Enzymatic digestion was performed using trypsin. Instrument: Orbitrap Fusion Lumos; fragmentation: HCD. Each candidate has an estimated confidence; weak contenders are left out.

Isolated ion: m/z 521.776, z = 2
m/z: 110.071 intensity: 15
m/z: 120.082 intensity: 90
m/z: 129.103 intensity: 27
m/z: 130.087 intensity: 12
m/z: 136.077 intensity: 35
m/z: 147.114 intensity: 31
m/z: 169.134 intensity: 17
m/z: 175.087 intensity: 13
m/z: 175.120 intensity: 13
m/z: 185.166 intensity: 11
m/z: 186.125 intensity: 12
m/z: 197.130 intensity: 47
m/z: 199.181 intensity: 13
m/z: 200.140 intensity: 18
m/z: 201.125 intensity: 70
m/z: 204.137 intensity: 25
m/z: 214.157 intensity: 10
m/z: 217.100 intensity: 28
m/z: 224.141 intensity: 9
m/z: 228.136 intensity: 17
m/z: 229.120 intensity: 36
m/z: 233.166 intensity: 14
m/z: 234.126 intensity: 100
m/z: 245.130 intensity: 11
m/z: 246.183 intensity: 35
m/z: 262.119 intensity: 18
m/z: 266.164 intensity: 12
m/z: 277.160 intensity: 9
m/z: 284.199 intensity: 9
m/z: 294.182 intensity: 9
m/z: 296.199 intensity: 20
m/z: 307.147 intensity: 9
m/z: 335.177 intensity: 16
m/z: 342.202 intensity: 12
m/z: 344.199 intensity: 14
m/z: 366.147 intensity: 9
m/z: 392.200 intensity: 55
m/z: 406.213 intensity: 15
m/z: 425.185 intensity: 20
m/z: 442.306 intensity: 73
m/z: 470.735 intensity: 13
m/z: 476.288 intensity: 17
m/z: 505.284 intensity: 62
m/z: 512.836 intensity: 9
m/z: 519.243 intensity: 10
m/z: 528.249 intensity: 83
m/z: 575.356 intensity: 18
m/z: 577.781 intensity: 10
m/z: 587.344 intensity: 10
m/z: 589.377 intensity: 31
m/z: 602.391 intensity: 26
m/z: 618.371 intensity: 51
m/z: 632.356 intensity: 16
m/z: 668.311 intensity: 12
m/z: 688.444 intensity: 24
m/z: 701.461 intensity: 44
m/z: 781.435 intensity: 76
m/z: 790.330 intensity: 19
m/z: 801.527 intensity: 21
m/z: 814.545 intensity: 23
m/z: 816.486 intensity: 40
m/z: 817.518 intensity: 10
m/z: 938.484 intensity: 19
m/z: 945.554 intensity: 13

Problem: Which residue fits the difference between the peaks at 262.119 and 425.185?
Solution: The difference is 163.066, which corresponds to tyrosine (Y), residue mass 163.063.

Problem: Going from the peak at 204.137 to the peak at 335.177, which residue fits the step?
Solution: Delta = 131.040; match: methionine (M) (residue mass 131.040).

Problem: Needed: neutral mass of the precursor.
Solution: It is 1041.537 Da, since (m/z − 1.00728) × 2 gives that value.

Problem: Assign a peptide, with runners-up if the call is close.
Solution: NFYLLGMGK, secure

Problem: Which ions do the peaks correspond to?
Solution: immonium F at 120.082, y(1)-H2O at 129.103, y(1)-NH3 at 130.087, immonium Y at 136.077, y(1) at 147.114, y(2)-H2O at 186.125, y(2) at 204.137, a(2) at 234.126, b(2) at 262.119, int LLG at 284.199, y(3) at 335.177, y(4) at 392.200, b(3) at 425.185, y(5) at 505.284, y(6) at 618.371, y(7) at 781.435

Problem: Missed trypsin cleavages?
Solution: No missed sites.

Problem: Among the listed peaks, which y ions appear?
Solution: y1, y2, y3, y4, y5, y6 and y7.

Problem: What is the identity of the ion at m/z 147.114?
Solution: mz=147.114; ion=y(1); description=the last residue (K), charge 1+